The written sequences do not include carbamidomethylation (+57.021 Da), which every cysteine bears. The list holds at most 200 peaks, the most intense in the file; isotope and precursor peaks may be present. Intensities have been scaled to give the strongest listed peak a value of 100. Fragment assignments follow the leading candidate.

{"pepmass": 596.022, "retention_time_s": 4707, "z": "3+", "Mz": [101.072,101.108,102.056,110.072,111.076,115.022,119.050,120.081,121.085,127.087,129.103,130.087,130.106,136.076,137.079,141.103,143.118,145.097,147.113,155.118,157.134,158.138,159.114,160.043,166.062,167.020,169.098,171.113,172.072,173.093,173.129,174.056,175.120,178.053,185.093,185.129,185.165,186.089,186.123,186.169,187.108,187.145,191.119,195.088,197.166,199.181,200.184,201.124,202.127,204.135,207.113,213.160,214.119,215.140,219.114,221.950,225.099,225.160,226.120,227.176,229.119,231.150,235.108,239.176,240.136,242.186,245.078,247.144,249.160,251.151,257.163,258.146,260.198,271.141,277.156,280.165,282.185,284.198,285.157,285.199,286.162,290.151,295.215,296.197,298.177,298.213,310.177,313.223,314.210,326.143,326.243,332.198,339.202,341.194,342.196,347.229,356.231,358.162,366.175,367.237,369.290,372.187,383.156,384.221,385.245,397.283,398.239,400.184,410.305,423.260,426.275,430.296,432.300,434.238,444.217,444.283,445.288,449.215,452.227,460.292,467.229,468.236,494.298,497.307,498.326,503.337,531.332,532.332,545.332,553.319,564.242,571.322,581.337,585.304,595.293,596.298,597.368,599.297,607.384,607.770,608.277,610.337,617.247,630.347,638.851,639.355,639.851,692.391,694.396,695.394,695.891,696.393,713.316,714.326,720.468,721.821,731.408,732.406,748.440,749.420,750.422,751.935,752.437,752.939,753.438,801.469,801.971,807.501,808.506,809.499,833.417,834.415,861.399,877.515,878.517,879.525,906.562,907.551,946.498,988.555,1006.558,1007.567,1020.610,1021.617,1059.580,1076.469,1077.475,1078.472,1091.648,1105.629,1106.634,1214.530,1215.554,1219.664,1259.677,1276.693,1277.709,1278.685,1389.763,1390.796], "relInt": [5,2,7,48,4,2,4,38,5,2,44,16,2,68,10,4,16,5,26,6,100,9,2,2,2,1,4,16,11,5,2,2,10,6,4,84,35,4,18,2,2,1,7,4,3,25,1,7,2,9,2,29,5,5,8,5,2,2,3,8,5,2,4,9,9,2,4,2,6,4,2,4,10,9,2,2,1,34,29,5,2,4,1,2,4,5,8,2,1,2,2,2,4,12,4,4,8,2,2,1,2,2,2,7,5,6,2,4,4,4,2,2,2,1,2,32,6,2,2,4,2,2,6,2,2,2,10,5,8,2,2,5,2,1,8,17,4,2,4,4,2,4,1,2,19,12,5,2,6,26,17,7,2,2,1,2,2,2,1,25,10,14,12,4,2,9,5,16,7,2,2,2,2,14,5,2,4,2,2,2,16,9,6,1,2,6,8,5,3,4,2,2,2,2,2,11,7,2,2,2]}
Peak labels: [(147.113, "y_1"), (260.198, "y_2"), (347.229, "y_3"), (444.283, "y_4"), (545.332, "y_5"), (749.420, "y_7"), (877.515, "y_8"), (1006.558, "y_9"), (1105.629, "y_10"), (553.319, "y_10(2+)"), (1219.664, "y_11"), (610.337, "y_11(2+)"), (1276.693, "y_12"), (638.851, "y_12(2+)"), (695.394, "y_13(2+)"), (751.935, "y_14(2+)"), (801.469, "y_15(2+)"), (185.129, "b_2"), (284.198, "b_3"), (397.283, "b_4"), (129.103, "y_1-18"), (130.087, "y_1-17"), (242.186, "y_2-18"), (426.275, "y_4-18"), (731.408, "y_7-18"), (988.555, "y_9-18"), (1259.677, "y_12-17"), (1020.610, "b_10-17"), (157.134, "a_2"), (369.290, "a_4"), (143.118, "int(IG-28)"), (171.113, "int(IG)"), (172.072, "int(GN)"), (173.129, "int(SL-28)"), (185.093, "int(PS)"), (185.165, "int(LV-28)"), (186.123, "int(KG)"), (199.181, "int(LI-28)"), (201.124, "int(SL)"), (213.160, "int(LV)"), (214.119, "int(NV)"), (227.176, "int(LI)"), (229.119, "int(VE)"), (240.136, "int(EK-18)"), (258.146, "int(EK)"), (271.141, "int(GNV)"), (280.165, "int(PSL-18)"), (285.157, "int(IGN)"), (298.177, "int(PSL)"), (326.243, "int(LVL)"), (398.239, "int(LIGN)"), (400.184, "int(GNVE)"), (434.238, "int(KGFT)"), (101.108, "imm. K"), (102.056, "imm. E"), (120.081, "imm. F"), (121.085, "imm. F isotope"), (130.106, "y_1-18 isotope"), (158.138, "a_2 isotope"), (186.169, "int(LV-28) isotope"), (200.184, "int(LI-28) isotope"), (202.127, "int(SL) isotope"), (285.199, "b_3 isotope"), (286.162, "int(IGN) isotope"), (445.288, "y_4 isotope"), (639.355, "y_12(2+) isotope"), (639.851, "y_12(2+) 2nd isotope"), (695.891, "y_13(2+) isotope"), (696.393, "y_13(2+) 2nd isotope"), (732.406, "y_7-18 isotope"), (750.422, "y_7 isotope"), (752.437, "y_14(2+) isotope"), (752.939, "y_14(2+) 2nd isotope"), (753.438, "y_14(2+) 3rd isotope"), (801.971, "y_15(2+) isotope"), (878.517, "y_8 isotope"), (879.525, "y_8 2nd isotope"), (1007.567, "y_9 isotope"), (1021.617, "b_10-17 isotope"), (1106.634, "y_10 isotope")]
Candidates:
#1 ALVLIGNVEKGFTPSLK (prob. 99%)
Mods: none
Calculated monoisotopic mass: 1785.0400 Da
Share of listed intensity explained: 63%
Species: Homo sapiens
Order not shown by the fragments: A1-L2, G11-F12

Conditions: The origin of the sample is Homo sapiens. Proteolytic enzyme: trypsin. Acquired with HCD fragmentation.